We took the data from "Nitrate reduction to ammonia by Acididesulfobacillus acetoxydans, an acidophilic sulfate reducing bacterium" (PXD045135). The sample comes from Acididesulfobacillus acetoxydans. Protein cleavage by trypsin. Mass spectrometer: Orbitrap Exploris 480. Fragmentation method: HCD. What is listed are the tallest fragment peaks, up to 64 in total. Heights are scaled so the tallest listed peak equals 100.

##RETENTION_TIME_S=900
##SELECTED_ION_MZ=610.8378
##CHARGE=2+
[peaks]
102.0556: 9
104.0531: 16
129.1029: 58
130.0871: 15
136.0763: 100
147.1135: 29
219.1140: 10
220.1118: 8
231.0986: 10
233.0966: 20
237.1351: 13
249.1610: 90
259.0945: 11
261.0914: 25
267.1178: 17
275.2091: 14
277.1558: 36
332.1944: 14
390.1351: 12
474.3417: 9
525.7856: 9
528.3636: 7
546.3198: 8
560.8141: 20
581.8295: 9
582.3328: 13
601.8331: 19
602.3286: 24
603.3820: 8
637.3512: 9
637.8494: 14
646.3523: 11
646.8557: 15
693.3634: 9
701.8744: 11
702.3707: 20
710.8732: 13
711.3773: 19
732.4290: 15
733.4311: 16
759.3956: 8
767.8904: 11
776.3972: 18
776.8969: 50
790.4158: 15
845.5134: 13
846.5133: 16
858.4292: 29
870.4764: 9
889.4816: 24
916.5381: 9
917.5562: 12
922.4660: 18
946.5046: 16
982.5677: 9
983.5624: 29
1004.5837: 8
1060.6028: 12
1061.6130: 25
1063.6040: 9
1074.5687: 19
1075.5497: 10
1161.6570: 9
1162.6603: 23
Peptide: ELDRYIVGQK
Estimated probability: 0.99
Error: +4.1 ppm; Explained intensity: 30%; Bonds covered: 5 of 9; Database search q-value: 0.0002; Source protein: ATP-dependent protease ATPase subunit HslU (hslU, A0A8S0XZS8); Taxon: Acididesulfobacillus acetoxydans; Order not shown by the fragments: L2-I6
Annotated peaks:
immonium Y: 136.08
y1-H2O: 129.10
y1: 147.11
b7: 889.48
parent-NH3++: 602.33
parent-H2O++: 601.83
b9: 1074.57
b8: 946.50
y1-NH3: 130.09
b6: 790.42
y3: 332.19
a1: 102.06
y9++: 546.32
Looks chimeric with: IYMEETGSALEEAKKK/3 at m/z 609.65, with y2 275.21, b2 277.16, y4 474.34, y5 603.38, y6 732.43, y7 845.51, y10 1060.60, y11 1161.66